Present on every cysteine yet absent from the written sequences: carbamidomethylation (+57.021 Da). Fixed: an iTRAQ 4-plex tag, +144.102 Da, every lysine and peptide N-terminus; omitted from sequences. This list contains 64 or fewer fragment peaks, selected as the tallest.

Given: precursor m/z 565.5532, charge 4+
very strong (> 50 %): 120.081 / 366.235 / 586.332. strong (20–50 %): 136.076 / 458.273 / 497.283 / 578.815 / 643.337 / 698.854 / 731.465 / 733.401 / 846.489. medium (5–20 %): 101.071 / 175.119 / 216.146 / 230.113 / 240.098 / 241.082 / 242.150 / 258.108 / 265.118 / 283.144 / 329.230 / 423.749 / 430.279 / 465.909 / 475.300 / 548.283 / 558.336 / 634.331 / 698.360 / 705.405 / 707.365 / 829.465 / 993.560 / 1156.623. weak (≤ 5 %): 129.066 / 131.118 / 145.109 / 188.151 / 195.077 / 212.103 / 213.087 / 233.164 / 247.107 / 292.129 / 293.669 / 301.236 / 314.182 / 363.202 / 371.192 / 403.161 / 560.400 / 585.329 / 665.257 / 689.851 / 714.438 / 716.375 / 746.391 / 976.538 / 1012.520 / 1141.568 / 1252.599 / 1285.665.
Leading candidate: ALEQFLQEYFDGNLKR
Confidence: very strong
Modified residues: only the fixed ones
Chemical formula: C98[13C]6H159N25[15N]2O29
Theoretical neutral mass: 2258.1939 Da
Backbone bonds with an ion: 13 of 15
Protein: Protein disulfide-isomerase A3 (Pdia3, P27773)
Precursor neutral mass: 2258.184 Da
Order not shown by the fragments: G12-N13, L14-K15
Labelled peaks:
586.332 → b4
120.081 → imm(F)
366.235 → y5^2
733.401 → b5
458.273 → b3
698.854 → y10-NH3^2
578.815 → y8^2
731.465 → y5
497.283 → y7^2
136.076 → imm(Y)
846.489 → b6
643.337 → y9^2
175.119 → y1
993.560 → y7
705.405 → a5
329.230 → b2
698.360 → y10-H2O^2
634.331 → y9-H2O^2
423.749 → y6^2
707.365 → y10^2
216.146 → b1
1156.623 → y8
258.108 → EQ internal
558.336 → a4
240.098 → EQ-H2O internal
829.465 → b6-NH3
230.113 → EQ-CO internal
101.071 → imm(Q)
430.279 → a3
242.150 → LQ internal
714.438 → y5-NH3
145.109 → intact tag
716.375 → b5-NH3
371.192 → LEQ internal
1285.665 → y9
301.236 → a2
188.151 → a1
976.538 → y7-NH3
560.400 → y3

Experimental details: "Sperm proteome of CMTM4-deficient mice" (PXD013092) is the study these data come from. The sample was sourced from Mus musculus. The sample: material: sperm; itraq mix: Cmtm4 knockout and wild type. Cleavage enzyme: trypsin. Recorded on Q Exactive.